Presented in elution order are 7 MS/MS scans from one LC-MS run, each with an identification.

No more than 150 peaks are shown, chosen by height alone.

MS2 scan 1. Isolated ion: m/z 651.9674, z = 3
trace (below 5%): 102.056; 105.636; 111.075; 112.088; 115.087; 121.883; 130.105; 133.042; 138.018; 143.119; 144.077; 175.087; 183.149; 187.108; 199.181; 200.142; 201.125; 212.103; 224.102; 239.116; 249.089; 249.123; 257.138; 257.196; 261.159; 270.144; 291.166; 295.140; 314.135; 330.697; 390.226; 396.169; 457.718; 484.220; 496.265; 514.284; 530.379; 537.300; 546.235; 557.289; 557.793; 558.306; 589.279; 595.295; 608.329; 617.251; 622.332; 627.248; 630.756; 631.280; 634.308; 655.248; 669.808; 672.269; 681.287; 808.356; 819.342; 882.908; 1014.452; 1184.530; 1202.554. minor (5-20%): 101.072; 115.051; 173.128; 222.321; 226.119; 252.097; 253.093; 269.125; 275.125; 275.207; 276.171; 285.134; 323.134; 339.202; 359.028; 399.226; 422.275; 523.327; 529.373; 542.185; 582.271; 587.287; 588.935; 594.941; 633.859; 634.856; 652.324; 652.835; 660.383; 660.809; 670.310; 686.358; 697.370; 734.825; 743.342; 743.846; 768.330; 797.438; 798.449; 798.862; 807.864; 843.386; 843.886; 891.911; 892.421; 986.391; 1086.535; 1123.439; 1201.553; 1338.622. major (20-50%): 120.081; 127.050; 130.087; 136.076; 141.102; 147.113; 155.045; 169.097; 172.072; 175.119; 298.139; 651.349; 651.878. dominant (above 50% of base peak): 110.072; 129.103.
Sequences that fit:
- GNPAEFHDSSDHHTFKK (99%)
Chemical formula: C85H120N26O28
Source protein: Reticulocalbin-1 (RCN1, Q15293)
Interpreted peaks: immonium E at 102.056, immonium H at 110.072, immonium H+i at 111.075, immonium F at 120.081, y1-18 at 129.103, y1-17 at 130.087, y1-18+i at 130.105, a2 at 144.077, y1 at 147.113, b2-17 at 155.045, b2 at 172.072, b3-17 at 252.097, y2-18 at 257.196, b3 at 269.125, y2 at 275.207, internal-PAE at 298.139, b4-17 at 323.134, y5(2+) at 330.697, y6-18(2+) at 390.226, y6(2+) at 399.226, y3 at 422.275, y4 at 523.327, internal-PAEFH at 582.271, y15(3+) at 594.941, y5 at 660.383, y11-18(2+) at 660.809, y11(2+) at 669.808, y12-17(2+) at 734.825, y12(2+) at 743.342, y6 at 797.438, y13-18(2+) at 798.862, y13(2+) at 807.864, y14(2+) at 843.386, y14(2+)+i at 843.886, y15-18(2+) at 882.908, y15(2+) at 891.911, y9 at 1086.535, y10-17 at 1184.530, y10 at 1201.553, y10+i at 1202.554, y11 at 1338.622

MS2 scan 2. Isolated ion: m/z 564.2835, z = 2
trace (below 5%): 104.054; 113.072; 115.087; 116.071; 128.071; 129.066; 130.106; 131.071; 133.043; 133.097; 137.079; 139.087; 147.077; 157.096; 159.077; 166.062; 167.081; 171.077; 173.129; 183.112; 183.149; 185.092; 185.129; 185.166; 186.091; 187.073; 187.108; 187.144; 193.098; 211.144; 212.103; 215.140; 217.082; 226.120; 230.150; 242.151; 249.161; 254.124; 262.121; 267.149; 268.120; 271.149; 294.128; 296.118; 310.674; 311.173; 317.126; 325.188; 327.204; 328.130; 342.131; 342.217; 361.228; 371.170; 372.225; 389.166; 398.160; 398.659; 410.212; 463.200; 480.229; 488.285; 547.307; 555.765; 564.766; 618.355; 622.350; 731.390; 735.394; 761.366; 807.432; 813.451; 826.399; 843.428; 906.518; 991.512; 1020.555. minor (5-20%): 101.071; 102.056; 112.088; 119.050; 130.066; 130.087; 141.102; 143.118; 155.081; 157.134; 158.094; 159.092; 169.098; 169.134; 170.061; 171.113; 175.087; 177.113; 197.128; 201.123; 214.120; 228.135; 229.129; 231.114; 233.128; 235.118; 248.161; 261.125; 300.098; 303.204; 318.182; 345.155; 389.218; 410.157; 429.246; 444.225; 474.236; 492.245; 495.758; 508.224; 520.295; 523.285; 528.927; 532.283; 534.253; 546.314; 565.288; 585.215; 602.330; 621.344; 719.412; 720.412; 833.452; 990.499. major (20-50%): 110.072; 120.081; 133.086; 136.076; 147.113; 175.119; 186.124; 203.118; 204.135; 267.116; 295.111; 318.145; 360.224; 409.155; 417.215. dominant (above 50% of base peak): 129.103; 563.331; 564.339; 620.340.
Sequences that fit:
- M(+15.99)FNVPYGVGK (99%)
Chemical formula: C52H78N12O14S
Source protein: Dehydrogenase/reductase SDR family member 1 (DHRS1, Q96LJ7)
Interpreted peaks: immonium M at 104.054, immonium F at 120.081, y1-18 at 129.103, y1-17 at 130.087, y1-18+i at 130.106, immonium Y at 136.076, immonium Y+i at 137.079, y1 at 147.113, y2-18 at 186.124, y2-17 at 187.108, y2 at 204.135, internal-GVG at 214.120, b2-64 at 231.114, a2 at 267.116, a2+i at 268.120, b2 at 295.111, b2+i at 296.118, y3 at 303.204, y6(2+) at 310.674, internal-NVP at 311.173, internal-PYG at 318.145, b3-64 at 345.155, y4 at 360.224, y4+i at 361.228, b3 at 409.155, b3+i at 410.157, internal-VPYG at 417.215, b4-64 at 444.225, internal-NVPY at 474.236, a4 at 480.229, b4 at 508.224, y5 at 523.285, p-64(2+) at 532.283, p-17(2+) at 555.765, y6 at 620.340, y6+i at 621.344, y6+2i at 622.350, y7 at 719.412, y7+i at 720.412, b7-64 at 761.366, y8 at 833.452

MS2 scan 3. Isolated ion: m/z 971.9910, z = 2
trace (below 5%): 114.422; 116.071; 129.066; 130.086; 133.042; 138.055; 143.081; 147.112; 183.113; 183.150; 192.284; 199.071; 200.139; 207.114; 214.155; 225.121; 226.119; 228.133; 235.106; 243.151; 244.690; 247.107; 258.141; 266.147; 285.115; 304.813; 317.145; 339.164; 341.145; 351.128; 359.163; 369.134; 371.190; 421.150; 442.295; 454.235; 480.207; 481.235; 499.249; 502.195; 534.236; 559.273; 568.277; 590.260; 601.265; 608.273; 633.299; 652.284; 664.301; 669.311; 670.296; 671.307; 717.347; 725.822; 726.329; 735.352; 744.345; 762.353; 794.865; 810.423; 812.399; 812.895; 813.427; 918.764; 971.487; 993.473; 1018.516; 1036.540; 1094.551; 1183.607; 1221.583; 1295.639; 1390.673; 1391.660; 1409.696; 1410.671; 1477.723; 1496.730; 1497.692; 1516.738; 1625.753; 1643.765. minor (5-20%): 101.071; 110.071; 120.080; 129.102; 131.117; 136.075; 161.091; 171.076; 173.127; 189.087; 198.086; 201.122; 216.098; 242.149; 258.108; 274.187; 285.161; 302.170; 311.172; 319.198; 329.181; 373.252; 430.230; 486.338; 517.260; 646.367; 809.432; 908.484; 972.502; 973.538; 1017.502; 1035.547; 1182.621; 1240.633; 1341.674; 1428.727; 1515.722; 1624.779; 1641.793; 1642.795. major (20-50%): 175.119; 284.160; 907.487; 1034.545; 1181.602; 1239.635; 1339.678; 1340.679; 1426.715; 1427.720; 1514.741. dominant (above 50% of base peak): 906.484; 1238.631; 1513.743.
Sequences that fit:
- TSLQSSTGFQPYC(+57.02)LVVR (99%)
Chemical formula: C85H135N23O27S
Source protein: Gasdermin-D (GSDMD, P57764)
Interpreted peaks: immonium Q at 101.071, immonium F at 120.080, immonium C(cam) at 133.042, immonium Y at 136.075, a2 at 161.091, b2-18 at 171.076, internal-SL-28 at 173.127, y1 at 175.119, internal-SL-18 at 183.113, b2 at 189.087, internal-QS-18 at 198.086, internal-SL at 201.122, internal-LQ-28 at 214.155, internal-QS at 216.098, internal-QP at 226.119, internal-LQ at 242.149, internal-LQ+i at 243.151, y2 at 274.187, b3-18 at 284.160, b3-18+i at 285.161, b3 at 302.170, internal-SLQ-18 at 311.172, internal-SLQ at 329.181, y3 at 373.252, internal-PYC(+57.02) at 421.150, b4 at 430.230, y4 at 486.338, b5-18 at 499.249, b5 at 517.260, internal-PYC(+57.02)L at 534.236, y5 at 646.367, b8-18 at 744.345, b8 at 762.353, y6 at 809.432, y14-18(2+) at 812.399, y14-18(2+)+i at 812.895, y7 at 906.484, y7+i at 907.487, y7+2i at 908.484, y8 at 1034.545, y8+i at 1035.547, y9 at 1181.602, y10 at 1238.631, y10+i at 1239.635, y10+2i at 1240.633, y11 at 1339.678, y11+i at 1340.679, y11+2i at 1341.674, y12-17 at 1409.696, y12 at 1426.715, y12+i at 1427.720, y12+2i at 1428.727, y13 at 1513.743, y13+i at 1514.741, y14-17 at 1624.779, y14 at 1641.793, y14+i at 1642.795

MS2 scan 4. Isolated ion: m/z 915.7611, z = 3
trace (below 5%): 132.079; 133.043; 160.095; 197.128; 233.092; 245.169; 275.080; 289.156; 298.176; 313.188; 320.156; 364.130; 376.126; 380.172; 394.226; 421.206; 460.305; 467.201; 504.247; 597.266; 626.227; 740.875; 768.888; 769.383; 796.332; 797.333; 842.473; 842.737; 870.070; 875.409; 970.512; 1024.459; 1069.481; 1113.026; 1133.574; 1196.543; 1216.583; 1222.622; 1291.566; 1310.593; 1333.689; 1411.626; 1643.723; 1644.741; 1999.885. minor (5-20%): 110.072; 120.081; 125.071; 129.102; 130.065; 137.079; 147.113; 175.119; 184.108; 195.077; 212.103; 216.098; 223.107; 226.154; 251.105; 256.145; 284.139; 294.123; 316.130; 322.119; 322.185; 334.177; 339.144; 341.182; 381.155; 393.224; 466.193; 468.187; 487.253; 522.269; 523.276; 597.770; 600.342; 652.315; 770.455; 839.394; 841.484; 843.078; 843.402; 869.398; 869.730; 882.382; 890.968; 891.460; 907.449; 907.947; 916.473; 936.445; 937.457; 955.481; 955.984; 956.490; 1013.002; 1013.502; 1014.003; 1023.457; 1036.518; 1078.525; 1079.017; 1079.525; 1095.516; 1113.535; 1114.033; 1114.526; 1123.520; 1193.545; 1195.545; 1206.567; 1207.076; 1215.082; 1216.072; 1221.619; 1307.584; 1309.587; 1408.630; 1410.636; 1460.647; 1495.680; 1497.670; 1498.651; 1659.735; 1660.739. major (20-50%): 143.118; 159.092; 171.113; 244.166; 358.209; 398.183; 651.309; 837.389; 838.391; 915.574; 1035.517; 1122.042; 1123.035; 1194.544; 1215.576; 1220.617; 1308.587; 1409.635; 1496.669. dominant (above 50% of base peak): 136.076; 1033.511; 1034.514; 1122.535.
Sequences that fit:
- QDVTQESKAVYSTNC(+57.02)PVWEEAFR at M+1 (90%)
Chemical formula: C119H178N32O41S
Source protein: Extended synaptotagmin-1 (ESYT1, Q9BSJ8)
Interpreted peaks: immonium F at 120.081, immonium C(cam) at 133.043, immonium Y at 136.076, immonium Y+i at 137.079, immonium W at 159.092, immonium W+i at 160.095, y1 at 175.119, a2 at 216.098, y2 at 322.185, internal-AVY at 334.177, internal-TNC(+57.02) at 376.126, y3 at 393.224, y3+i at 394.226, internal-AVYS at 421.206, internal-YSTN at 466.193, y4-18 at 504.247, y4 at 522.269, y4+i at 523.276, y9(2+) at 597.266, y9(2+)+i at 597.770, y5 at 651.309, y5+i at 652.315, y6 at 837.389, y6+i at 838.391, y6+2i at 839.394, y7 at 936.445, y7+i at 937.457, y8 at 1033.511, y8+i at 1034.514, y8+2i at 1035.517, y8+3i at 1036.518, y9 at 1193.545, y9+i at 1194.544, y9+2i at 1195.545, y9+3i at 1196.543, y10 at 1307.584, y22(2+) at 1308.587, y11 at 1408.630, y11+i at 1409.635, y11+2i at 1410.636, y12 at 1495.680

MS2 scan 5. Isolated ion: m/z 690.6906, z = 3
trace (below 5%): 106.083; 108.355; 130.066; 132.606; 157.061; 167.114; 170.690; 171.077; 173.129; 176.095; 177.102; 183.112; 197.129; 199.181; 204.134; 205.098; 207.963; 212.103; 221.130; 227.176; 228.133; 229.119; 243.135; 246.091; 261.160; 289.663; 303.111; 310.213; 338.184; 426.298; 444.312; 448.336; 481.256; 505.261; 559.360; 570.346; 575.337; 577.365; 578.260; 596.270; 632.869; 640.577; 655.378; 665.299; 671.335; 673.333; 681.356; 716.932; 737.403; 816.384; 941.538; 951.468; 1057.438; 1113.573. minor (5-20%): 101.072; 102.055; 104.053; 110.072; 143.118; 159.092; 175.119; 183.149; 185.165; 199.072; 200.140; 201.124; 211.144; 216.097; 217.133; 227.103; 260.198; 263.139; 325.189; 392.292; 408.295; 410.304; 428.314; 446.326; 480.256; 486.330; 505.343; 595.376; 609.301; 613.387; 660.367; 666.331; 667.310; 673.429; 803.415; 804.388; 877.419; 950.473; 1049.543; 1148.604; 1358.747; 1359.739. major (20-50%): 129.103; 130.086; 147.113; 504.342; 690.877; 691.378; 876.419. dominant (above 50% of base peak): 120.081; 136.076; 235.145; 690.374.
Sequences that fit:
- VYFGMNPIVVFHGYEAVK (90%)
Chemical formula: C100H144N22O24S
Source protein: Cytochrome P450 2C8 (CYP2C8, P10632)
Interpreted peaks: immonium E at 102.055, immonium M at 104.053, immonium H at 110.072, immonium F at 120.081, y1-18 at 129.103, y1-17 at 130.086, immonium Y at 136.076, y1 at 147.113, internal-FG-28 at 177.102, internal-PI-28 at 183.149, internal-FG at 205.098, internal-PI at 211.144, internal-NP at 212.103, a2 at 235.145, internal-MN at 246.091, b2 at 263.139, internal-GMN at 303.111, internal-PIV at 310.213, internal-NPI at 325.189, b14-17(2+) at 804.388, y8 at 950.473, y9 at 1049.543, y10 at 1148.604, y12 at 1358.747, y12+i at 1359.739

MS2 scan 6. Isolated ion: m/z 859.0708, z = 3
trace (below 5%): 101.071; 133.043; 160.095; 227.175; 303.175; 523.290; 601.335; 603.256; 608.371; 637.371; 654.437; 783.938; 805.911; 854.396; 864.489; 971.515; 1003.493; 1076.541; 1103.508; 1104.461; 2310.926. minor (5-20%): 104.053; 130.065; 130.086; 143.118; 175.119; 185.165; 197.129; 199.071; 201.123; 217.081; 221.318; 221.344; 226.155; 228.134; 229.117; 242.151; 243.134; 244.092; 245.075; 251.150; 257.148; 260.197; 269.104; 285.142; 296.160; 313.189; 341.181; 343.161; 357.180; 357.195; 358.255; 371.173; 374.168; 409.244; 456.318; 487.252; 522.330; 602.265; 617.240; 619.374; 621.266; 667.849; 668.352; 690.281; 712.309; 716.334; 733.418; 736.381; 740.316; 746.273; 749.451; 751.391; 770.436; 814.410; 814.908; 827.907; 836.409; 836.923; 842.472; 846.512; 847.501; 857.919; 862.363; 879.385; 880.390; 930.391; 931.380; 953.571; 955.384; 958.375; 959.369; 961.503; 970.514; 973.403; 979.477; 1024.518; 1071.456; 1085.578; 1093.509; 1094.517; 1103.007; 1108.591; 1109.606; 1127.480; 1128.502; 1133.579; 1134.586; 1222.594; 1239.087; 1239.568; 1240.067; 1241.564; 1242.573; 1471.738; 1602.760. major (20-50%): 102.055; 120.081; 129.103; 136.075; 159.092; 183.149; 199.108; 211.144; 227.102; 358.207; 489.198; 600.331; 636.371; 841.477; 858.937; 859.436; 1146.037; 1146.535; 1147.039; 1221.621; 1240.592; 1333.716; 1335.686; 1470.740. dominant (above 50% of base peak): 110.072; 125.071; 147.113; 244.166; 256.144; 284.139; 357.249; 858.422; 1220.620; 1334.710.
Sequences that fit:
- PWSMDENLMHISYEAGILENPK at M+1 (90%)
Chemical formula: C114H172N28O36S2
Source protein: Argininosuccinate synthase (ASS1, P00966)
Interpreted peaks: immonium E at 102.055, immonium M at 104.053, immonium H at 110.072, y1-18 at 129.103, y1-17 at 130.086, immonium Y at 136.075, y1 at 147.113, immonium W at 159.092, immonium W+i at 160.095, internal-IS at 201.123, internal-DE-28 at 217.081, y2-18 at 226.155, internal-IL at 227.175, internal-NL at 228.134, internal-AGI at 242.151, internal-LE at 243.134, internal-EN at 244.092, y2 at 244.166, internal-DE at 245.075, internal-HI at 251.150, a2 at 256.144, a2+i at 257.148, internal-MH at 269.104, b2 at 284.139, b2+i at 285.142, y3-17 at 341.181, y3 at 358.207, b3 at 371.173, y4 at 487.252, y5 at 600.331, y5+i at 601.335, b5 at 617.240, b10(2+) at 621.266, b12-18(2+) at 712.309, b6 at 746.273, y7 at 770.436, y8 at 841.477, b16(2+) at 931.380, b8-18 at 955.384, y9 at 970.514, y9+i at 971.515, b8 at 973.403, y17(2+) at 979.477, y19-18(2+) at 1093.509, b9 at 1104.461, y10 at 1133.579, y10+i at 1134.586, y20(2+) at 1146.037, y20(2+)+i at 1146.535, y20(2+)+2i at 1147.039, y11 at 1220.620, y11+i at 1221.621, y21(2+) at 1239.087, y12 at 1333.716, y12+i at 1334.710, y13 at 1470.740, y13+i at 1471.738

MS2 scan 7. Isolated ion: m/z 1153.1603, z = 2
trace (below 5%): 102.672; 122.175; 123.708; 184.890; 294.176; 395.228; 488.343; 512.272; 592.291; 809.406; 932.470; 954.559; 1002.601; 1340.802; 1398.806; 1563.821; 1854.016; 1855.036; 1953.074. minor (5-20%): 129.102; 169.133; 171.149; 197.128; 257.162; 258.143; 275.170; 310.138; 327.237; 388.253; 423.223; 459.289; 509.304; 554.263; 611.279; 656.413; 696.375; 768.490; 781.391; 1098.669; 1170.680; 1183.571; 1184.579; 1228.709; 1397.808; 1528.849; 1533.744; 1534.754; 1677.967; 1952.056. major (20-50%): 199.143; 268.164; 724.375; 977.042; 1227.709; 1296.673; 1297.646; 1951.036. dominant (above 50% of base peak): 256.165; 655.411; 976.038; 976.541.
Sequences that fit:
- VVGVPPDIMGIGPAYAIPVALQK (90%)
Chemical formula: C108H177N25O28S
Source protein: 3-ketoacyl-CoA thiolase, peroxisomal (ACAA1, P09110)
Interpreted peaks: y1-18 at 129.102, internal-VP-28 at 169.133, a2 at 171.149, internal-VP at 197.128, b2 at 199.143, b3 at 256.165, y2-18 at 257.162, y2-17 at 258.143, internal-IGP at 268.164, y2 at 275.170, internal-PPD at 310.138, y3 at 388.253, internal-PPDI at 423.223, y4 at 459.289, internal-PVALQ at 509.304, internal-PPDIM at 554.263, internal-PPDIMG at 611.279, y6 at 655.411, y6+i at 656.413, y7 at 768.490, y19(2+) at 976.038, y19(2+)+i at 976.541, y19(2+)+2i at 977.042, y9 at 1002.601, y11 at 1170.680, y12 at 1227.709, y12+i at 1228.709, y13 at 1340.802, y14 at 1397.808, y14+i at 1398.806, y15 at 1528.849, y18 at 1854.016, y19 at 1951.036

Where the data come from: This sample is of Homo sapiens origin. The sample: material: liver tissue; method: LC-MS/MS, Q Exactive HF. The spectra were recorded with HCD fragmentation.